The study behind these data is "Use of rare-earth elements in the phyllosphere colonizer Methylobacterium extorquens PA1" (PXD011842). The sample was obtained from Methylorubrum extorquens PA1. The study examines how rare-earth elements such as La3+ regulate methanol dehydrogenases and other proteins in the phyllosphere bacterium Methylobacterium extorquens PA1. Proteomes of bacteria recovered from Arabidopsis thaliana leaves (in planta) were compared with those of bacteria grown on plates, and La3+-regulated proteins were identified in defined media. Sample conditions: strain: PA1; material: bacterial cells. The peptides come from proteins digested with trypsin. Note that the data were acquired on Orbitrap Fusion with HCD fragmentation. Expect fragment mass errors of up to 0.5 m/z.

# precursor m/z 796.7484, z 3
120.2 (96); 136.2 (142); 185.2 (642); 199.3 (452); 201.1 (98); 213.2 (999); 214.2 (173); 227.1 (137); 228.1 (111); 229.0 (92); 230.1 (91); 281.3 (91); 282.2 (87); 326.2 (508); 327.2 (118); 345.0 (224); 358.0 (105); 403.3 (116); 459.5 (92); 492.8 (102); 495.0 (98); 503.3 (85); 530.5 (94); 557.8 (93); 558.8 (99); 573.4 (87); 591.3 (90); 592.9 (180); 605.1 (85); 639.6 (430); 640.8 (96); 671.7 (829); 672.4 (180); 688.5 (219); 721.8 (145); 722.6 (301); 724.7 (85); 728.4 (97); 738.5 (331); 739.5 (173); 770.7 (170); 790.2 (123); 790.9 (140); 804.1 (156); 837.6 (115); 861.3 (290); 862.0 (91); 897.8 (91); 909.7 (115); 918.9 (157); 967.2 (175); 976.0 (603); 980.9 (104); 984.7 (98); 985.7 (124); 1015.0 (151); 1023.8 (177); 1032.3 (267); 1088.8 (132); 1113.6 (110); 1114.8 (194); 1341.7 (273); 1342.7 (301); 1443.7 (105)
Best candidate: VLLLNDDYTPMEFVVHVVER - very strong
Modified residues: none; Elemental formula: C109H170N26O32S; Calculated mass: 2387.2195 Da; Precursor mass error: +1.6 ppm; Matched intensity: 51%; Cleavages seen: 12 of 19; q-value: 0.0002; Species: Methylorubrum extorquens; Residues whose order the peaks leave open: V1-L2, L4-N5, D7-Y8, P10-M11, H16-V17, V18-R20
Interpreted peaks:
120.2 (96) (F immonium); 136.2 (142) (Y immonium); 185.2 (642) (a(2)); 199.3 (452) (unknown); 201.1 (98) (unknown); 213.2 (999) (b(2)); 214.2 (173) (unknown); 227.1 (137) (unknown); 228.1 (111) (unknown); 229.0 (92) (unknown); 230.1 (91) (unknown); 281.3 (91) (unknown); 282.2 (87) (unknown); 326.2 (508) (b(3)); 327.2 (118) (unknown); 345.0 (224) (unknown); 358.0 (105) (unknown); 403.3 (116) (y(3)); 459.5 (92) (unknown); 492.8 (102) (y(8)^2); 495.0 (98) (unknown); 503.3 (85) (unknown); 530.5 (94) (unknown); 557.8 (93) (unknown); 558.8 (99) (unknown); 573.4 (87) (unknown); 591.3 (90) (unknown); 592.9 (180) (unknown); 605.1 (85) (unknown); 639.6 (430) (y(5)); 640.8 (96) (y(5) isotope); 671.7 (829) (y(11)^2); 672.4 (180) (unknown); 688.5 (219) (y(17)^3); 721.8 (145) (y(12)^2); 722.6 (301) (unknown); 724.7 (85) (unknown); 728.4 (97) (unknown); 738.5 (331) (y(6)); 739.5 (173) (y(6) isotope); 770.7 (170) (unknown); 790.2 (123) (unknown); 790.9 (140) (precursor-H2O^3); 804.1 (156) (unknown); 837.6 (115) (y(7)); 861.3 (290) (y(14)^2); 862.0 (91) (unknown); 897.8 (91) (unknown); 909.7 (115) (unknown); 918.9 (157) (y(15)^2); 967.2 (175) (unknown); 976.0 (603) (unknown); 980.9 (104) (unknown); 984.7 (98) (y(8) or b(17)-H2O^2); 985.7 (124) (unknown); 1015.0 (151) (unknown); 1023.8 (177) (unknown); 1032.3 (267) (y(17)^2); 1088.8 (132) (y(18)^2); 1113.6 (110) (y(9)); 1114.8 (194) (unknown); 1341.7 (273) (y(11)); 1342.7 (301) (unknown); 1443.7 (105) (unknown)